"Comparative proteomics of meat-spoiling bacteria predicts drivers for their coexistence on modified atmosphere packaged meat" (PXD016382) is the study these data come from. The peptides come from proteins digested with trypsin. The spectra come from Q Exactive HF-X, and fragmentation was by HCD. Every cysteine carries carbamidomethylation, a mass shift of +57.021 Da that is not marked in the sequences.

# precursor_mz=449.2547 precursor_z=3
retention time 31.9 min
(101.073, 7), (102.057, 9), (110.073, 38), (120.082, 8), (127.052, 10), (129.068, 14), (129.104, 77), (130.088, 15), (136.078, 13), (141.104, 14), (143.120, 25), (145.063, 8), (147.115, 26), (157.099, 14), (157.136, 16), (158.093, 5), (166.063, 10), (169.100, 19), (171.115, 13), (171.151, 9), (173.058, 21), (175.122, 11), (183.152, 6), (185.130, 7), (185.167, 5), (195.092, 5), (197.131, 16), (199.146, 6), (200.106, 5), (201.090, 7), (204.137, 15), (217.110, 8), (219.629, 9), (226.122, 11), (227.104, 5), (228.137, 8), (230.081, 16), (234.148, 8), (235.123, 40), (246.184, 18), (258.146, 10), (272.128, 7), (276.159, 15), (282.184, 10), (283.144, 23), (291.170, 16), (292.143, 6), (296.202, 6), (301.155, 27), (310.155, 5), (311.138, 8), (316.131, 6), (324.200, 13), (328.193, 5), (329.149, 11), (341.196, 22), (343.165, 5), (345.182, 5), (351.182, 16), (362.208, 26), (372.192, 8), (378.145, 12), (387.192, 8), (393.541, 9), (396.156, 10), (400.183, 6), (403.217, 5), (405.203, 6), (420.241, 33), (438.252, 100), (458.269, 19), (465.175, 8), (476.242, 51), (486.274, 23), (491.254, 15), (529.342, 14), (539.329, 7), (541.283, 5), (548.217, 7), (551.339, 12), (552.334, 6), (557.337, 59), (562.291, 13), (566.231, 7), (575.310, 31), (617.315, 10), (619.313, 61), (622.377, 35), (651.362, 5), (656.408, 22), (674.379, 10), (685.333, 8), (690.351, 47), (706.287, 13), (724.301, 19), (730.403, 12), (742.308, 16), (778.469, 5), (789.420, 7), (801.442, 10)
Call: KTDLVVAGAEAGSK
Estimated probability: 99%
Mods: none; Formula: C57H100N16O21; Precursor mass error: +12.9 ppm; Share of listed intensity explained: 32%; Protein: DNA ligase (ligA, A0AAW9K8S4); Location: 637-650; Taxon: Carnobacterium maltaromaticum; Precursor neutral mass: 1344.742 Da; Order not fixed by the main ion series: K1-D3
Annotation:
129.104,y1-H2O
619.313,y7
557.337,b5
690.351,y8
301.155,y7-H2O²⁺
147.115,y1
362.208,y4
656.408,b6
458.269,b4
291.170,y3
130.088,y1-NH3
491.254,y5
529.342,a5
562.291,y6
329.149,AGAE internal
102.057,immonium E
234.148,y2
228.137,VAG internal
789.420,y9
272.128,AEA internal
539.329,b5-H2O
345.182,b3
328.193,DLV internal
200.106,AGA internal